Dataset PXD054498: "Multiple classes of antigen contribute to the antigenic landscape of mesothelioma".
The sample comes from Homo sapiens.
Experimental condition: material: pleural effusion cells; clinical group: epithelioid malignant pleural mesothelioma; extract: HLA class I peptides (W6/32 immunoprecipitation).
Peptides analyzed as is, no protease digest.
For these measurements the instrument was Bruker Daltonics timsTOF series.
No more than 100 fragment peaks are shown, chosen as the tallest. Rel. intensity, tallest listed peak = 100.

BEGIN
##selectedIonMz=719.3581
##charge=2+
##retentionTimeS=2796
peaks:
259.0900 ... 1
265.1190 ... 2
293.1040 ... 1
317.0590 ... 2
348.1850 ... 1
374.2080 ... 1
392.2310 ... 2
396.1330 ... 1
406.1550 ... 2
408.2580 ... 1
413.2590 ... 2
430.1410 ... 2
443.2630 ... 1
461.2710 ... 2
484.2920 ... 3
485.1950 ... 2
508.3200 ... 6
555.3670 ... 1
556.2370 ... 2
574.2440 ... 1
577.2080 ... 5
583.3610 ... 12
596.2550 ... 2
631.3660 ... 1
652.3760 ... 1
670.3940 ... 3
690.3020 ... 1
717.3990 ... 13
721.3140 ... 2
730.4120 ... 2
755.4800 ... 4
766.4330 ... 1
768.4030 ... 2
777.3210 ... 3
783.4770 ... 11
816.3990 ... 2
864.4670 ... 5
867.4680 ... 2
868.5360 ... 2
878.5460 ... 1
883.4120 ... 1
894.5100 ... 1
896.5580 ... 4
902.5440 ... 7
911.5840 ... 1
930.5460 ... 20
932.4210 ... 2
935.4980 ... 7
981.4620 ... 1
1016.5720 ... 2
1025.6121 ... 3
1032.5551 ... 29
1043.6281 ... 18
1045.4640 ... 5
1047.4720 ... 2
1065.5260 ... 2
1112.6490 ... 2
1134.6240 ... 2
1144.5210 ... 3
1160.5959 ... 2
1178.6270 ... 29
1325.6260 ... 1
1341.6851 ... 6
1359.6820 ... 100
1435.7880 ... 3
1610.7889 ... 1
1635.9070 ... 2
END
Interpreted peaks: [(717.40, "y6"), (864.47, "y7 +F"), (935.50, "y8 +A"), (1032.56, "y9 +P"), (259.09, "b2 +EE"), (406.16, "b3 +F"), (574.24, "b5 +PA"), (721.31, "b6 +F"), (485.20, "b4-H2O"), (556.24, "b5-H2O")]
Call: EEFPAFPRAQVF
Confidence in the match: very likely
Monoisotopic mass: 1436.7089 Da
Intensity explained: 17%
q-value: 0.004
Observed mass: 1436.702 Da